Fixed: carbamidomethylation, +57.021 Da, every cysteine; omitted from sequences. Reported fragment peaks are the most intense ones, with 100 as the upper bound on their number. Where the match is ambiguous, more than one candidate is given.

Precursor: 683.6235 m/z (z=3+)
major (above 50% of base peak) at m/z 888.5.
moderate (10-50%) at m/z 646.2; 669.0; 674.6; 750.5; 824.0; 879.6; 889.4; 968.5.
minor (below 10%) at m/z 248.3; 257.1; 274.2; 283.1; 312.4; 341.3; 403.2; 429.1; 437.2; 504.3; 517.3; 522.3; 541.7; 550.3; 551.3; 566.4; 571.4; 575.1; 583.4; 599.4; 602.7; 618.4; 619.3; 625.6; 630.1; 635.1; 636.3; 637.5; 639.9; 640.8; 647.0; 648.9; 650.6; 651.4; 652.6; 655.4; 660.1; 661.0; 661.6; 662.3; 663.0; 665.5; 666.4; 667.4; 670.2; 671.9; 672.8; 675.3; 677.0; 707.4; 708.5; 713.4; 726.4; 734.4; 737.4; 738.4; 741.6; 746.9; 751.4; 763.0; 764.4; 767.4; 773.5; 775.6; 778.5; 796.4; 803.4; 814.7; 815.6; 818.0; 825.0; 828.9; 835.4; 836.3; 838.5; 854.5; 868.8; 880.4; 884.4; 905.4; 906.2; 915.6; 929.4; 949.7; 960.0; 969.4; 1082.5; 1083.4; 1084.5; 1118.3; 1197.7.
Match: LCEFYTSDKGNDDQSNR
Probability: 99%
Chemical formula: C83H125N25O34S | Calculated monoisotopic mass: 2047.8541 Da | Share of listed intensity explained: 49%
Fragment annotation:
ion	m/z
y4	504.3
y6	734.4
y11 2+	618.4
y12 2+	669.0
y13 2+	750.5
y14 2+	824.0
y15 2+	888.5
y16 2+	968.5
y16 3+	646.2
b2	274.2
b3	403.2
b4	550.3
b5	713.4
b13 2+	773.5
y15-H2O 2+	879.6
b4 M+1	551.3

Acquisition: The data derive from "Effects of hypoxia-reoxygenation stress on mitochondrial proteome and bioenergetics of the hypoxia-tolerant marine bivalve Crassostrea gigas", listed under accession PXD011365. Source organism: Magallana gigas. Proteins were digested with trypsin. Fragments were measured at unit resolution, so match them within 0.5 m/z.